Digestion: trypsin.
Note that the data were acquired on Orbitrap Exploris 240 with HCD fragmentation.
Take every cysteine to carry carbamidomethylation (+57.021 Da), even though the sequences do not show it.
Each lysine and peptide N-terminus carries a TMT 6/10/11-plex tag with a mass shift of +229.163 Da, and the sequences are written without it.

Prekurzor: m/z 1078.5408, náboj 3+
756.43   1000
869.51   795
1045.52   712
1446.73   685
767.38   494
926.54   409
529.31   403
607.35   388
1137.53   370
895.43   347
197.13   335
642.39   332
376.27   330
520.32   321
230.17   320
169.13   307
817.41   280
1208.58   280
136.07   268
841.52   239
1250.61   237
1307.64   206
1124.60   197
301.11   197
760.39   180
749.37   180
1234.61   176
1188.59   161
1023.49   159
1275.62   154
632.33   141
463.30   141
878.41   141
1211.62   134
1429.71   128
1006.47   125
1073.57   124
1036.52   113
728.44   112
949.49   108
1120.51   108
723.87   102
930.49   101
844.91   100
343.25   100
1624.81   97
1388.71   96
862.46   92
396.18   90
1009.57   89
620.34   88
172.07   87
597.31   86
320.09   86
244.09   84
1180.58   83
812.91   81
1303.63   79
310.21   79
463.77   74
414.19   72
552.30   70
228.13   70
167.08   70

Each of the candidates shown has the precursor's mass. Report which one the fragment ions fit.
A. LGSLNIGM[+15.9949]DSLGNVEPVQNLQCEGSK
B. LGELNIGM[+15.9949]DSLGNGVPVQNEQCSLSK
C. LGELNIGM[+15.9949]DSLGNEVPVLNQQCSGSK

Option C.

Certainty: secure, 99%
Assignments: int(VP-CO) = 169.13 | int(GN) = 172.07 | int(VP) = 197.13 | int(LN) = 228.13 | intact tag = 230.17 | int(NE) = 244.09 | int(GNE) = 301.11 | int(PVL) = 310.21 | int(GM[+15.9949]D) = 320.09 | b1 = 343.25 | y1 = 376.27 | int(GELN) = 414.19 | y2 = 463.30 | y3 = 520.32 | b3 = 529.31 | int(PVLNQ) = 552.30 | y4 = 607.35 | b4 = 642.39 | y11^2 = 723.87 | a5 = 728.44 | y5-H2O = 749.37 | b5 = 756.43 | y5 = 767.38 | a6 = 841.52 | b6 = 869.51 | y6-NH3 = 878.41 | y6 = 895.43 | b7 = 926.54 | y7-NH3 = 1006.47 | b8-CH4SO = 1009.57 | y7 = 1023.49 | b8 = 1073.57 | y8-NH3 = 1120.51 | b9-CH4SO = 1124.60 | y8 = 1137.53 | b9 = 1188.59 | b10-CH4SO = 1211.62 | y9 = 1250.61 | b10 = 1275.62 | b11 = 1388.71 | y11-NH3 = 1429.71 | y11 = 1446.73 | b14-CH4SO = 1624.81